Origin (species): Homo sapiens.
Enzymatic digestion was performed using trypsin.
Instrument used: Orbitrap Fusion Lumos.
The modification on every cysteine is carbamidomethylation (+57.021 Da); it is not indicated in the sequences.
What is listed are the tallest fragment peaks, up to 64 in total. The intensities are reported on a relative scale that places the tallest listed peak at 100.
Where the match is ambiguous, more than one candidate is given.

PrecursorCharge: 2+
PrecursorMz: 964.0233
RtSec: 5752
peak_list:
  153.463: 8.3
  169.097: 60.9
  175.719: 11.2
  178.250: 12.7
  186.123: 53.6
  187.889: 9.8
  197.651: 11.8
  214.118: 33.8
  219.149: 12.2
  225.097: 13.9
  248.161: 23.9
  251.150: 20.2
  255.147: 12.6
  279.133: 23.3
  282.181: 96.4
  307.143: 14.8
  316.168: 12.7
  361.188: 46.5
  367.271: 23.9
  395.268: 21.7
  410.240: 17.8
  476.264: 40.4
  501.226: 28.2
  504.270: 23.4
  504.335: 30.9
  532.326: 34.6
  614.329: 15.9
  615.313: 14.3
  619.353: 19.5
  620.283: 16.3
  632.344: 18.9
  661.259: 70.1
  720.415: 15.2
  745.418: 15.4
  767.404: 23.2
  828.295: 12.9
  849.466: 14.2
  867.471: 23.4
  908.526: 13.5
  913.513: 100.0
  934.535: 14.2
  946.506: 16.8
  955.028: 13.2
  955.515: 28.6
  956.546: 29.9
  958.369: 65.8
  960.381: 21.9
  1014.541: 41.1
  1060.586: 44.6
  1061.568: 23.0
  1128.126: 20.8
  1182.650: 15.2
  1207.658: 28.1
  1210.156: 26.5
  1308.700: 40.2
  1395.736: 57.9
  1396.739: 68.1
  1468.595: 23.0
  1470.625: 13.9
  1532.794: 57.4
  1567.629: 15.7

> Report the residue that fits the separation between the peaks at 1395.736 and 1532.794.
Between the peaks lies a gap of 137.058, matching histidine (H), for which the residue mass is 137.059.

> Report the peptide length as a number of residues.
The peptide is 18 residues long.

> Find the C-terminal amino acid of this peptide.
It is lysine (K).

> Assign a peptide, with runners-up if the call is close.
PALLHSTFFPALQGAQTK (confidence 0.99)

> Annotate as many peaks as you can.
248.16 y2
504.27 y5
632.34 y6
745.42 y7
913.51 y9
1060.59 y10
1207.66 y11
1308.70 y12
1395.74 y13
1532.79 y14
169.10 b2
282.18 b3
395.27 b4
532.33 b5
619.35 b6
720.42 b7
867.47 b8
1014.54 b9
1182.65 b11
614.33 y6-H2O
615.31 y6-NH3
849.47 b8-H2O
767.40 b15-H2O 2+
367.27 a4
504.34 a5
955.03 precursor-H2O 2+
955.52 precursor-NH3 2+
225.10 int. HS
251.15 int. LH
316.17 int. FPA
410.24 int. PALQ
1396.74 y13 iso1